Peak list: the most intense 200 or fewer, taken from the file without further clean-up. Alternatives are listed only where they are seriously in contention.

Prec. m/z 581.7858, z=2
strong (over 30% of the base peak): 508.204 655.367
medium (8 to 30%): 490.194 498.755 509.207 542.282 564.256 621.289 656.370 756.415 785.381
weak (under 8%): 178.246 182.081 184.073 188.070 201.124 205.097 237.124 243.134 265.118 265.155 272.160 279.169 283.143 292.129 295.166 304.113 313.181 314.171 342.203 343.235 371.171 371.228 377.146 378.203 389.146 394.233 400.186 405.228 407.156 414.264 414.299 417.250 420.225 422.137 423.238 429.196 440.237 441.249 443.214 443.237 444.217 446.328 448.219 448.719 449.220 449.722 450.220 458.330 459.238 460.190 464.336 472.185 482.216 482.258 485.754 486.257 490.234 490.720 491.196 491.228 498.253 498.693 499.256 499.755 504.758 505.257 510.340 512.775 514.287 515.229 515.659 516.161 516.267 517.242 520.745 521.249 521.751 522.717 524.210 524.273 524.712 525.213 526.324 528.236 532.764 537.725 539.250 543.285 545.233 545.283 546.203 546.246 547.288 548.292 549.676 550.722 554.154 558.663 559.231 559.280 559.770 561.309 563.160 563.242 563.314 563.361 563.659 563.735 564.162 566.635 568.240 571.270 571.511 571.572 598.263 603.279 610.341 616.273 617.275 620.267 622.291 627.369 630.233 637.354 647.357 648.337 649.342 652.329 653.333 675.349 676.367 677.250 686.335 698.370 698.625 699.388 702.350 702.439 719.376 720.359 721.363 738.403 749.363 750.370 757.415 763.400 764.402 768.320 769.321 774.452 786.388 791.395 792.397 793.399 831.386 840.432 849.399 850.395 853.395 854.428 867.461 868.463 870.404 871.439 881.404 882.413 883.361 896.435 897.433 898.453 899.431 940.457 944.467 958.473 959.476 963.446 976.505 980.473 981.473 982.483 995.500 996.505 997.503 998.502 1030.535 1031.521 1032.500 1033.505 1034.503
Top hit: AEIEVLTDSW
Match probability: 99%
Not ruled out: none in contention
Mods: none
Molecular formula: C52H79N11O19
Calculated mass: 1161.5554 Da
Precursor error: +1.4 ppm
Bonds covered: 7 of 9
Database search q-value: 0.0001
From protein: Protein phosphatase EYA3 (EYA3, Q99504)
Protein positions: 450-459
Neutral mass: 1161.557 Da
Identified fragments: y1 205.097 | EI internal 243.134 | y2 292.129 | TDS internal 304.113 | b3 314.171 | IEV internal 342.203 | y3-H2O 389.146 | y3 407.156 | b4 443.214 | b4+i 444.217 | y4-H2O 490.194 | y4-H2O+i 491.196 | y4 508.204 | y4+i 509.207 | a5 514.287 | b5-H2O 524.273 | b5 542.282 | b5+i 543.285 | y5-H2O 603.279 | y5 621.289 | y5+i 622.291 | a6 627.369 | b6-H2O 637.354 | b6 655.367 | b6+i 656.370 | y6-H2O 702.350 | y6 720.359 | y6+i 721.363 | b7-H2O 738.403 | b7 756.415 | b7+i 757.415 | y7-H2O 831.386 | y7 849.399 | b8 871.439 | b9-H2O 940.457 | y8-H2O 944.467 | b9 958.473 | b9+i 959.476

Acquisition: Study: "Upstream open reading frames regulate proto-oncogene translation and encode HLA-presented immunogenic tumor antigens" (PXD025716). Source organism: Homo sapiens. Conditions of this sample: material: CD34-enriched hematopoietic progenitor cells from mobilized blood; clinical group: benign (no hematological malignancy); extract: HLA class I peptides (W6/32 immunoaffinity); method: nano-LC-MS/MS, Orbitrap Fusion Lumos, CID, positive. Digestion enzyme: none used. Fragmentation was carried out by CID.